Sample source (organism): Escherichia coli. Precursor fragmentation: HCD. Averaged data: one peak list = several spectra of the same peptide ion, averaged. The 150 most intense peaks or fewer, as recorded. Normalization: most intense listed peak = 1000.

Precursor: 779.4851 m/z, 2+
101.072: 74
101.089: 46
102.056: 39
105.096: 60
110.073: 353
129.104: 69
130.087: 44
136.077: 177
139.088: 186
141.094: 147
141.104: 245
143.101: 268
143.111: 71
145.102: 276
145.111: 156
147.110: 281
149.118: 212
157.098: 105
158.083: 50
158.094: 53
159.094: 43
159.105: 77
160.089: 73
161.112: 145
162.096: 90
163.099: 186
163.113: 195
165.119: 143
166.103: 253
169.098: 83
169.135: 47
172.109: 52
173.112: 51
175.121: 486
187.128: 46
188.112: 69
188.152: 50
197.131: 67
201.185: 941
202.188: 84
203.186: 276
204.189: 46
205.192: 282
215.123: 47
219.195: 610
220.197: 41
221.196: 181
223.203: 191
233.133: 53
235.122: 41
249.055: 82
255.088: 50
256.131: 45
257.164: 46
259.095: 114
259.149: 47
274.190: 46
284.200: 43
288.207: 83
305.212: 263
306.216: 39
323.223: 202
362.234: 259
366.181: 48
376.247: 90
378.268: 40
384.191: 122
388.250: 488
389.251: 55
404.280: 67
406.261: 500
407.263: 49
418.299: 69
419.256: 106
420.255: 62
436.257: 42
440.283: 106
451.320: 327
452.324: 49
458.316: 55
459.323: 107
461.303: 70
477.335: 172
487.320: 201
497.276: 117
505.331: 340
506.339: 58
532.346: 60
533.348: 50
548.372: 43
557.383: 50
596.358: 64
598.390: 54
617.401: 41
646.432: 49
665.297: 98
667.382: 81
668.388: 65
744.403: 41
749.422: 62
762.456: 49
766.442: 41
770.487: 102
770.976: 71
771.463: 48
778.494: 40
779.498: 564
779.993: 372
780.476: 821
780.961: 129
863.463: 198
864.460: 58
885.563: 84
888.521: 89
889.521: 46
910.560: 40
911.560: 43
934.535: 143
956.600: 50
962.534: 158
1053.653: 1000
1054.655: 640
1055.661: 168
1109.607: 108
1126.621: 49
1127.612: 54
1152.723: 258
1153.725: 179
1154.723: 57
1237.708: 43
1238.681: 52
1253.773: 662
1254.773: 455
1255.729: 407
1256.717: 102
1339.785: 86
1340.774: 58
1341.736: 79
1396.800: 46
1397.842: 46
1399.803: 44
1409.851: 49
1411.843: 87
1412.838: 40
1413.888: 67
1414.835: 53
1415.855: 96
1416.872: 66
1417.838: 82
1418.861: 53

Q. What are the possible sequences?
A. (+304.21)-TVPASQIVAIVR, 0.99

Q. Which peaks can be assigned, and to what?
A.
ion	m/z
y10	1053.653
y10+i	1054.655
precursor^2	779.498
b1	406.261
y1	175.121
precursor^2+i	779.993
b2	505.331
tag ion	305.212
y11	1152.723
b2-18	487.320
y11+i	1153.725
a2	477.335
y10+2i	1055.661
int. PASQ	384.191
int. PASQI	497.276
precursor-18^2	770.487
b6	888.521
y8	885.563
Imm-Q	101.072
precursor-17^2	770.976
b2+i	506.339
y11+2i	1154.723
y4	458.316
y1-17	158.094
y5	557.383
y9	956.600
b1+i	407.263
y2-17	257.164
b6+i	889.521
y2	274.190
int. PAS	256.131
int. IVA	284.200
a1	378.268
tag ion+i	306.216

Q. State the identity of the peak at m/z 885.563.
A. The signal at m/z 885.563 is annotated y8: the last 8 residues (SQIVAIVR), charge 1+.

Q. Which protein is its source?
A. Quinone oxidoreductase 2 (qorB, P39315), residues 22 to 33.

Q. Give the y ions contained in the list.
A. y1, y2, y4, y5, y8, y9, y10 and y11.

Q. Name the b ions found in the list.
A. b1, b2 and b6.